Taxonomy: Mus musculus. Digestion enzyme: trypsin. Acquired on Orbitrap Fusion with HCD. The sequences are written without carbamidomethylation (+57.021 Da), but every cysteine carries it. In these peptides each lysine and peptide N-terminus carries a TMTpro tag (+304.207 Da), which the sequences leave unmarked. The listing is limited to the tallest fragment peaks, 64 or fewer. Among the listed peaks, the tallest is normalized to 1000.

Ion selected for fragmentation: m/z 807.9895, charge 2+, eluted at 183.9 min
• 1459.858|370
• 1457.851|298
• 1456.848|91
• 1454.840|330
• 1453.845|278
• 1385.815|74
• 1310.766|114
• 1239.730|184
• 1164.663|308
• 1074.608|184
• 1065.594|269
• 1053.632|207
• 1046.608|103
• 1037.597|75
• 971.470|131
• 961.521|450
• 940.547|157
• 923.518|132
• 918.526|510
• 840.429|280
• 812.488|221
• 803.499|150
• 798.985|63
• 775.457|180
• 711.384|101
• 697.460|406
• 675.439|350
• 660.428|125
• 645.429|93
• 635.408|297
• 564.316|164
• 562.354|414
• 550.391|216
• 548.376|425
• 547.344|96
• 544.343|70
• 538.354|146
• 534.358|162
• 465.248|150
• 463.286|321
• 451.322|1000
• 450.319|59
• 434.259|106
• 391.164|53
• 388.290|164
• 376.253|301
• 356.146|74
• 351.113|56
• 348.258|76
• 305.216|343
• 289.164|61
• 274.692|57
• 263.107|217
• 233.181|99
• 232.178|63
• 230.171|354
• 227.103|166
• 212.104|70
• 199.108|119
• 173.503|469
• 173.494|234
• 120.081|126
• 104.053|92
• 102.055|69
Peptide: ASVIQDFVK (0.99)
Mods: only the fixed ones
Formula: C62[13C]14H125N13[15N]4O20
Calculated mass: 1613.9638 Da
Mass error: +0.4 ppm
Cleavages seen: 8 of 8
Taxon: Mus musculus
Measured neutral mass: 1613.964 Da
Peak annotations: 120.08: immonium F, 305.22: cleaved tag, 348.26: a1, 376.25: b1, 391.16: int(QDF), 451.32: y1, 463.29: b2, 534.36: a3, 544.34: b3-18, 550.39: y2, 562.35: b3, 675.44: b4, 697.46: y3, 798.99: precursor-18^2, 803.50: b5, 812.49: y4, 918.53: b6, 923.52: y5-17, 940.55: y5, 1037.60: a7, 1053.63: y6, 1065.59: b7, 1164.66: b8, 1239.73: y8
Further peaks fit a co-eluting peptide: ELIDEGIVPEEGGTEPK, 3+, precursor 807.44. Ions: 547.34: b2, 548.38: y2, 660.43: b3, 775.46: b4, 961.52: b6, 1074.61: b7